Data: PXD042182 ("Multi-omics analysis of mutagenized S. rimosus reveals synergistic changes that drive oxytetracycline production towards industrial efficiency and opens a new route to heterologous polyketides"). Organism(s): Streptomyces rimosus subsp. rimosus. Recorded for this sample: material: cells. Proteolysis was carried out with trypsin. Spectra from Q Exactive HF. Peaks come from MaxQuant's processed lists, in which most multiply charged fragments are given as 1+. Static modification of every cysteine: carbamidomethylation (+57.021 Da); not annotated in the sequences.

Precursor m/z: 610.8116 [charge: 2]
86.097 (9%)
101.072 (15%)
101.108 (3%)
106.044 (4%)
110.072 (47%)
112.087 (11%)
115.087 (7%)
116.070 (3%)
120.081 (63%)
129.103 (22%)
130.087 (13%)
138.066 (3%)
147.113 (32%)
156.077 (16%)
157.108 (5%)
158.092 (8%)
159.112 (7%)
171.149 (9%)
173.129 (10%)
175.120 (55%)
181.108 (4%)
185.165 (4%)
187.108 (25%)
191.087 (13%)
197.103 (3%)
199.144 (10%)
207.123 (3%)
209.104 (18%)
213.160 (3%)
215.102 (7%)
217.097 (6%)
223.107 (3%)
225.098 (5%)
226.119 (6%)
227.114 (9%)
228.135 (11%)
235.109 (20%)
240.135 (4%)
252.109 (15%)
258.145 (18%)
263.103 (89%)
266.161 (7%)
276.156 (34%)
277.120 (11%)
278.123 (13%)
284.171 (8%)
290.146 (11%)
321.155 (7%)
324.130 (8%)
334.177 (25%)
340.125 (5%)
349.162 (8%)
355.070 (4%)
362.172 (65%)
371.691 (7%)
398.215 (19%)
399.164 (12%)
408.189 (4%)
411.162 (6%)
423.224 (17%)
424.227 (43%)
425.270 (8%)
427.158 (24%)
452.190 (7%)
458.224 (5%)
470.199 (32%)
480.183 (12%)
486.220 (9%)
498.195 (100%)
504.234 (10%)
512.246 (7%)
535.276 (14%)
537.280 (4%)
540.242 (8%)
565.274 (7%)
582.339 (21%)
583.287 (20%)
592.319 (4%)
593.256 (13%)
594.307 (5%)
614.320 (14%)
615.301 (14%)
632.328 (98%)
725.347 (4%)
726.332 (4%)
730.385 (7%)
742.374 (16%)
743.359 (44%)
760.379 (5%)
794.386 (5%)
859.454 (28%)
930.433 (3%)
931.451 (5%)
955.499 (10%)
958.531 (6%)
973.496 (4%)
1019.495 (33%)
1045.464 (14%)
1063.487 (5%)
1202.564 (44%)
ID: FDVVQPHNHK
Estimated confidence: high, 99%
Other contenders: nothing close
Modified residues: none | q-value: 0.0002 | From protein: L-glutamate gamma-semialdehyde dehydrogenase (rocA1, A0ABY3YXV7)
Peak identities: y1 (147.113); y2 (284.171); y3 (398.215); y4 (535.276); y5 (632.328); y6 (760.379); y7 (859.454); y8 (958.531); y9^2+ (537.280); b2 (263.103); b3 (362.172); y1-H2O (129.103); y1-NH3 (130.087); y2-H2O (266.161); y5-NH3 (615.301); y6-NH3 (743.359); a2 (235.109); a3 (334.177); int. PHN (349.162); int. PHNH (486.220); Imm-Q (101.072); Imm-K (101.108); Imm-H (110.072); Imm-F (120.081)